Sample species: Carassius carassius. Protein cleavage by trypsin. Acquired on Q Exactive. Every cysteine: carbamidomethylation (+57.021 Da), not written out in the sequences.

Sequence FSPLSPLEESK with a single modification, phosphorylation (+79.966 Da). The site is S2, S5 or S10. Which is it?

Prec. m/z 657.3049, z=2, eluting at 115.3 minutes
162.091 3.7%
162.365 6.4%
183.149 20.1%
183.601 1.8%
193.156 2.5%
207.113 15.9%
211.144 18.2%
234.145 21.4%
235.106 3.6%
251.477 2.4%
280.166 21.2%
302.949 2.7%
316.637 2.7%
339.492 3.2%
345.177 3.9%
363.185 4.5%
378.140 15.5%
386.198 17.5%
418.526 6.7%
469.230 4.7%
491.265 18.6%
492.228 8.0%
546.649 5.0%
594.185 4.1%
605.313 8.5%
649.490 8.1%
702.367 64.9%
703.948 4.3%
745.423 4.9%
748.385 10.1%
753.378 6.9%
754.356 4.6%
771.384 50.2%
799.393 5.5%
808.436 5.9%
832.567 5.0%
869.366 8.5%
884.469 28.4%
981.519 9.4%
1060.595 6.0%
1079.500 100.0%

The modification must be on S5, not on S2, to fit b2 at 235.106, y7 at 869.366 and y9 at 1079.500. y2 at 234.145, y5 at 605.313 and y6 at 702.367 can be matched with the modification on S5, but not with it on S10. The modification sits at S5, so the peptide is FSPLS[+79.9663]PLEESK.

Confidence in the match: secure, 99%
Interpreted peaks: 234.145 (y2) | 363.185 (y3) | 492.228 (y4) | 605.313 (y5) | 702.367 (y6) | 869.366 (y7) | 1079.500 (y9) | 235.106 (b2) | 345.177 (y3-H2O) | 771.384 (y7-H3PO4) | 386.198 (y7-H3PO4++) | 884.469 (y8-H3PO4) | 981.519 (y9-H3PO4) | 491.265 (y9-H3PO4++) | 207.113 (a2) | 183.149 (PL-CO internal) | 211.144 (PL internal) | 378.140 (PLS[+79.9663] internal) | 469.230 (PLEE internal)